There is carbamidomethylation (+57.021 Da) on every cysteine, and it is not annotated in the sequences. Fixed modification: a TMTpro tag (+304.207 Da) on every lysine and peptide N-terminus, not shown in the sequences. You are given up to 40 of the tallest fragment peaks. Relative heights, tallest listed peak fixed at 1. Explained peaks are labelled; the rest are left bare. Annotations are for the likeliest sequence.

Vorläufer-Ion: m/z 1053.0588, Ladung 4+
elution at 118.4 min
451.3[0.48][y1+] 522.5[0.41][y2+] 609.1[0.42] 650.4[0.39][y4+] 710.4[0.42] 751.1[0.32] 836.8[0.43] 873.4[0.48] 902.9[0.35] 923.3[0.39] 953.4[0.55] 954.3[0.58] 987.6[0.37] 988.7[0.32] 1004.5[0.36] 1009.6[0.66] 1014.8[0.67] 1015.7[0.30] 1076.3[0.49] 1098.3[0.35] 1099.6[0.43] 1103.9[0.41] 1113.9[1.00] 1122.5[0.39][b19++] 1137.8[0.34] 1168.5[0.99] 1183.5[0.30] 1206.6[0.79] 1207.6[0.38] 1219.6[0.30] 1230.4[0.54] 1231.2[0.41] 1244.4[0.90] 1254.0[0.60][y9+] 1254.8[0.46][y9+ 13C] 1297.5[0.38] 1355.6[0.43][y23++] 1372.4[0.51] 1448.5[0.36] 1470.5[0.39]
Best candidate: YFVSSGSIAVNADSSVQLLAEEAVTLDM[Oxidation]LDLGAAK (prob. 0.60)
Measured neutral mass: 4208.206 Da

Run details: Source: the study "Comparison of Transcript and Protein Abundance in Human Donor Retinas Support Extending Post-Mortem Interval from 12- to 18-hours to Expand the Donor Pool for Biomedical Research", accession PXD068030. Derived from Homo sapiens. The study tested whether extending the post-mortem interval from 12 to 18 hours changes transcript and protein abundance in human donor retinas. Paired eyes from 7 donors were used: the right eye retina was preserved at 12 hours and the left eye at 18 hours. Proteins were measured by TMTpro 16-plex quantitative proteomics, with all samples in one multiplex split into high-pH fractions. Recorded for this sample: material: retina (macular punch inferior to fovea); mixed in multiplex: post-mortem interval 12 h and 18 h, 7 donors; fraction: high pH fraction 28% acetonitrile. Protease: trypsin. Instrument: Orbitrap Eclipse; fragmentation: CID. MS2 resolution: low (0.5 m/z tolerance).